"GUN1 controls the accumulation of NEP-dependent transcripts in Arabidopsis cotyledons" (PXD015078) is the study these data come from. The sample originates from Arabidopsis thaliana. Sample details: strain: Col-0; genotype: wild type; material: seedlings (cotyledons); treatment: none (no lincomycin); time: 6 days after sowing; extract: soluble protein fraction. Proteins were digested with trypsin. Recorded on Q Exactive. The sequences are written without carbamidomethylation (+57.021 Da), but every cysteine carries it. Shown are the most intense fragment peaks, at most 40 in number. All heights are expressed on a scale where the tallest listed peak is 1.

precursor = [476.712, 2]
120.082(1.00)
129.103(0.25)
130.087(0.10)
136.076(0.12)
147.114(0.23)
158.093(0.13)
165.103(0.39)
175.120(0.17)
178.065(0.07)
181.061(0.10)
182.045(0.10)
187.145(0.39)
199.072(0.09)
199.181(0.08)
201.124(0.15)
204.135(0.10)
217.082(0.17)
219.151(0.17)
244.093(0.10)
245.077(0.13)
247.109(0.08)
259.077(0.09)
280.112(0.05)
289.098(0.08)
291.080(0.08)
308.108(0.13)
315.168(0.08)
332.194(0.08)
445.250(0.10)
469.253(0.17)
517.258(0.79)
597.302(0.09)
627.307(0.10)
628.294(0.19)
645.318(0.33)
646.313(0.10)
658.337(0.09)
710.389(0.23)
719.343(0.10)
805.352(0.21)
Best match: FCQPNMR
Posterior probability: 99%
Close rivals: n/a
Bond coverage: 4 of 6
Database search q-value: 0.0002
From protein: UDP-glucuronic acid decarboxylase 3 (UXS3, Q9FIE8)
Residues: 25-31
Species: Arabidopsis thaliana
Precursor neutral mass: 951.409 Da
Assignments:
120.082,imm. F
517.258,y4
645.318,y5
805.352,y6
628.294,y5-NH3
175.120,y1
158.093,y1-NH3
308.108,b2
289.098,int(CQ)
280.112,a2